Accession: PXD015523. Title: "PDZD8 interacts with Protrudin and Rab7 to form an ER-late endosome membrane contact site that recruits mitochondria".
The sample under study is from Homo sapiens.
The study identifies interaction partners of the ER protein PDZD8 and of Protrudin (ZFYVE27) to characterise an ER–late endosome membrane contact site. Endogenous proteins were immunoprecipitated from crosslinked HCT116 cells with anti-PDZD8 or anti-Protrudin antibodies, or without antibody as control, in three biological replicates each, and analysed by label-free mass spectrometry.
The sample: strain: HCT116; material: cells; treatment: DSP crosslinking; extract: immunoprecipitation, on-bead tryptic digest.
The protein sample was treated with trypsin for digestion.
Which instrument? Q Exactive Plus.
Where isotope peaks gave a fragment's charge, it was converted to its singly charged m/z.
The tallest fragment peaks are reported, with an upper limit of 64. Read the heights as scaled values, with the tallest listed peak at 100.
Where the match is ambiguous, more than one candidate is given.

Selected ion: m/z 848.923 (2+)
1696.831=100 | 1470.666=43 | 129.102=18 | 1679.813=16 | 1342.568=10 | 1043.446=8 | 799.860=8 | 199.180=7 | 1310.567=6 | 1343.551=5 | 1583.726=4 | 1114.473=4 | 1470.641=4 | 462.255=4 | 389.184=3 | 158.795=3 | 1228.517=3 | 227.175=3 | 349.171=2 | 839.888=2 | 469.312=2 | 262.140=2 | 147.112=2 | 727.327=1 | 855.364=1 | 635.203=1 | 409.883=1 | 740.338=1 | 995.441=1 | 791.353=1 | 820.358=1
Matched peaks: 129.102 = y1-H2O, 147.112 = y1, 199.180 = a2, 227.175 = b2, 262.140 = y2, 349.171 = y3, 462.255 = y4, 469.312 = b4, 727.327 = y13-NH3++, 740.338 = y6, 855.364 = y7, 1043.446 = y9, 1114.473 = y10, 1228.517 = y11, 1342.568 = y12, 1470.666 = y13, 1583.726 = y14, 1696.831 = p
Peptide: LIKNNASTDYDLSDK
Confidence in the match: 99%
Next best: nothing close
Elemental formula: C72H117N19O28; Theoretical neutral mass: 1695.8315 Da; Matched intensity: 80%; Organism: Homo sapiens; Observed mass: 1695.831 Da; Order taken from the database: S7-T8, Y10-D11